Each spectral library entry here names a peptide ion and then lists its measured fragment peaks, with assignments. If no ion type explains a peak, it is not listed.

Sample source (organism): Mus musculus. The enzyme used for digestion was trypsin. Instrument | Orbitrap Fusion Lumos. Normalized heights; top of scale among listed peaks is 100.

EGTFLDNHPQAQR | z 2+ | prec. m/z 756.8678
102.056 6 a1
110.072 30 Imm-H
112.088 4 Imm-R-NH3
120.081 69 Imm-F
158.093 4 y1-NH3
159.077 4 a2
169.061 12 b2-H2O
175.120 24 y1
187.073 12 b2
200.104 5 internal QA
221.131 12 internal TF-CO
226.119 10 internal PQ
235.121 5 internal HP
249.126 6 internal TF
270.110 21 b3-H2O
286.151 4 y2-NH3
288.120 15 b3
297.157 8 internal PQA
303.179 8 y2
357.188 5 y3-NH3
367.137 3 internal DNH
374.217 11 y3
376.190 3 internal FLD
417.182 8 b4-H2O
425.216 7 internal PQAQ
485.251 3 y4-NH3
502.277 9 y4
582.300 17 y5-NH3
599.329 100 y5
736.392 18 y6
833.403 6 y7-NH3
850.432 27 y7
948.434 6 y8-NH3
949.434 6 y8-NH3 isotope
965.462 20 y8
1078.547 8 y9
Confidence in the match: 0.99

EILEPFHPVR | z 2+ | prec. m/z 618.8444
102.056 16 a1
110.072 78 Imm-H
120.081 32 Imm-F
158.093 7 y1-NH3
175.121 29 y1
215.140 86 a2
225.123 9 b2-H2O
243.136 34 b2
354.216 9 y3-NH3
371.242 39 y3
376.715 10 y6 2+
382.191 22 internal PFH
491.277 7 y4-NH3
508.301 16 y4
655.373 12 y5
752.424 100 y6
881.462 16 y7
994.557 25 y8
Confidence in the match: 0.99

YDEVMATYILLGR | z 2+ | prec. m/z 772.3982
104.053 8 Imm-M
136.076 100 Imm-Y
175.120 24 y1
232.142 10 y2
251.104 32 a2
279.099 70 b2
344.148 11 internal DEV
345.227 9 y3
390.242 9 internal YIL
408.142 38 b3
458.312 14 y4
571.397 14 y5
734.460 22 y6
817.501 9 y7-H2O
835.503 30 y7
906.536 49 y8
1037.584 82 y9
1136.664 19 y10
1265.711 10 y11
1380.731 11 y12
Confidence in the match: 0.99

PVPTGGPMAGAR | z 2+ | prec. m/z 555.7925
169.134 88 a2
171.113 29 internal PT-CO
175.120 16 y1
197.130 18 b2
199.109 8 internal PT
301.660 6 y6 2+
374.217 11 y4
505.253 5 y5
602.311 18 y6
659.331 18 y7
716.354 93 y8
799.392 6 y9-H2O
817.402 100 y9
914.456 82 y10
Confidence in the match: 0.99